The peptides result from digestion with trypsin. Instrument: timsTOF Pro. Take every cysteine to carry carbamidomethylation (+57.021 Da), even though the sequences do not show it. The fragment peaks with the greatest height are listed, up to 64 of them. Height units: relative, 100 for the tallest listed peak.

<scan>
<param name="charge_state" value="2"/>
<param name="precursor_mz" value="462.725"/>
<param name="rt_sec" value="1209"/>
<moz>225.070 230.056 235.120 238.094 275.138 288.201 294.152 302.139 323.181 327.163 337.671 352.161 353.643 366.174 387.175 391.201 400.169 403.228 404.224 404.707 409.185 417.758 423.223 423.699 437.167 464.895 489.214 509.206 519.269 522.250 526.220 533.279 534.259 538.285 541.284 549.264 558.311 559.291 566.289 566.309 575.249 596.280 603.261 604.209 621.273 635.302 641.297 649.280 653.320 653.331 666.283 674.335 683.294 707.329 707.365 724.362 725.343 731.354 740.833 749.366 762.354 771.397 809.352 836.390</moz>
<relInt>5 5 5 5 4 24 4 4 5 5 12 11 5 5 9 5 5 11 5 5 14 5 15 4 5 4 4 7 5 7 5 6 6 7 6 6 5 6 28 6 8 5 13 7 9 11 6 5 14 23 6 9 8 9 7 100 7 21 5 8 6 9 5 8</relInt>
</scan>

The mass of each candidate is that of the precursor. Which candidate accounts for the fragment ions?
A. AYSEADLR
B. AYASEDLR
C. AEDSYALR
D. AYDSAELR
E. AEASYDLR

Best fit: E

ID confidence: 99%
Marked peaks:
275.14	y4-NH3^2+
288.20	y2
327.16	y5^2+
403.23	y3
437.17	int(ASYD)
549.26	y4-NH3
566.29	y4
653.32	y5
707.33	y6-NH3
724.36	y6